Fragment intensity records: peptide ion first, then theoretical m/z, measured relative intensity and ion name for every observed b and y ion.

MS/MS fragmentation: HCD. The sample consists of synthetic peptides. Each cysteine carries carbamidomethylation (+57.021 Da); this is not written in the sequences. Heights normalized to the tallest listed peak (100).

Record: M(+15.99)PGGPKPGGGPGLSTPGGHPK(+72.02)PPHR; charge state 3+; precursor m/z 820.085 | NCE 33
[175.119]=24 = y1
[245.095]=7 = b2
[359.138]=7 = b4
[402.230]=14 = y6 2+
[456.191]=7 = b5
[503.742]=6 = b12 2+
[506.283]=54 = y4
[576.307]=47 = y10 2+
[584.286]=5 = b6
[626.831]=6 = y11 2+
[803.452]=100 = y6
[828.402]=6 = b19 2+
[937.985]=10 = y19 2+
[940.511]=6 = y7
[997.533]=7 = y8
[1054.554]=13 = y9
[1151.607]=58 = y10
[1307.641]=6 = b15
[1339.687]=7 = y12

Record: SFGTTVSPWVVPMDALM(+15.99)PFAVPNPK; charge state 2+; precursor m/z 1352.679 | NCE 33
[147.113]=7 = y1
[235.108]=12 = b2
[244.166]=43 = y2
[292.129]=9 = b3
[358.208]=7 = y3
[393.177]=6 = b4
[455.261]=100 = y4
[554.330]=16 = y5
[625.367]=8 = y6
[680.325]=6 = b7
[869.488]=53 = y8
[1016.523]=8 = y9
[1200.645]=7 = y11
[1543.765]=44 = y14
[1642.833]=17 = y15

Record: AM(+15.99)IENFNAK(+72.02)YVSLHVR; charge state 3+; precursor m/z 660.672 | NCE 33
[175.119]=26 = y1
[206.127]=4 = y3 2+
[219.080]=54 = b2
[274.187]=8 = y2
[306.185]=4 = y5 2+
[332.164]=9 = b3
[355.719]=3 = y6 2+
[411.246]=24 = y3
[437.251]=4 = y7 2+
[461.206]=4 = b4
[524.330]=12 = y4
[537.309]=4 = y8 2+
[572.827]=3 = y9 2+
[575.249]=5 = b5
[611.362]=74 = y5
[629.849]=3 = y10 2+
[703.383]=3 = y11 2+
[710.431]=59 = y6
[722.318]=5 = b6
[760.404]=4 = y12 2+
[824.926]=2 = y13 2+
[836.361]=2 = b7
[873.494]=100 = y7
[881.468]=2 = y14 2+
[907.398]=6 = b8
[1073.610]=41 = y8
[1144.647]=25 = y9
[1258.690]=21 = y10
[1405.759]=5 = y11
[1519.802]=3 = y12

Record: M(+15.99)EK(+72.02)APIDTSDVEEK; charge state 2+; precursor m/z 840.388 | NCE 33
[147.113]=4 = y1
[276.155]=5 = y2
[277.085]=11 = b2
[405.198]=5 = y3
[477.201]=74 = b3
[504.266]=10 = y4
[548.238]=14 = b4
[566.772]=5 = y10 2+
[619.293]=4 = y5
[706.325]=6 = y6
[807.373]=13 = y7
[922.400]=18 = y8
[1035.484]=7 = y9
[1132.537]=100 = y10
[1203.574]=34 = y11
[1403.690]=8 = y12

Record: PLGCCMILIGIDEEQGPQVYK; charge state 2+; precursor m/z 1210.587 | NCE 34
[147.113]=36 = y1
[211.144]=46 = b2
[268.166]=38 = b3
[691.377]=80 = y6
[719.267]=100 = b6
[832.351]=47 = b7
[945.435]=50 = b8
[1362.654]=47 = y12

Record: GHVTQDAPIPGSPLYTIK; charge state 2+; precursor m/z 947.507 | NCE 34
[147.113]=8 = y1
[195.088]=100 = b2
[260.197]=6 = y2
[294.156]=57 = b3
[361.245]=10 = y3
[395.204]=15 = b4
[523.262]=6 = b5
[524.308]=11 = y4
[629.315]=1 = b13 2+
[637.392]=1 = y5
[638.289]=19 = b6
[709.326]=29 = b7
[734.445]=29 = y6
[767.388]=2 = b15 2+
[806.379]=5 = b8
[821.477]=6 = y7
[874.454]=2 = b17 2+
[878.498]=4 = y8
[919.463]=26 = b9
[975.551]=88 = y9
[1088.635]=4 = y10
[1160.569]=7 = b12
[1185.688]=35 = y11
[1256.725]=17 = y12
[1370.706]=3 = b14
[1371.752]=9 = y13
[1499.810]=2 = y14
[1533.770]=1 = b15
[1600.858]=12 = y15
[1699.927]=2 = y16

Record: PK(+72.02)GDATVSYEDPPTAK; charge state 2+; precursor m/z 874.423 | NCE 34
[147.113]=4 = y1
[218.150]=3 = y2
[298.176]=13 = b2
[319.198]=2 = y3
[355.198]=7 = b3
[416.250]=11 = y4
[470.225]=14 = b4
[513.303]=100 = y5
[541.262]=7 = b5
[628.330]=1 = y6
[642.309]=4 = b6
[741.378]=3 = b7
[757.373]=1 = y7
[828.410]=1 = b8
[920.436]=2 = y8
[991.473]=1 = b9
[1007.468]=7 = y9
[1106.536]=3 = y10
[1120.516]=2 = b10
[1207.584]=3 = y11
[1235.543]=11 = b11
[1278.621]=2 = y12
[1393.648]=2 = y13
[1450.670]=6 = y14

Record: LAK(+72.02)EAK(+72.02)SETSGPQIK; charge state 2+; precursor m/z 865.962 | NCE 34
[147.113]=11 = y1
[185.128]=10 = b2
[260.197]=12 = y2
[385.245]=82 = b3
[485.308]=38 = y4
[514.287]=17 = b4
[542.330]=40 = y5
[585.324]=9 = b5
[629.362]=33 = y6
[730.409]=28 = y7
[773.902]=3 = y13 2+
[859.452]=27 = y8
[946.484]=100 = y9
[1146.600]=55 = y10
[1217.637]=70 = y11
[1346.680]=50 = y12
[1546.796]=6 = y13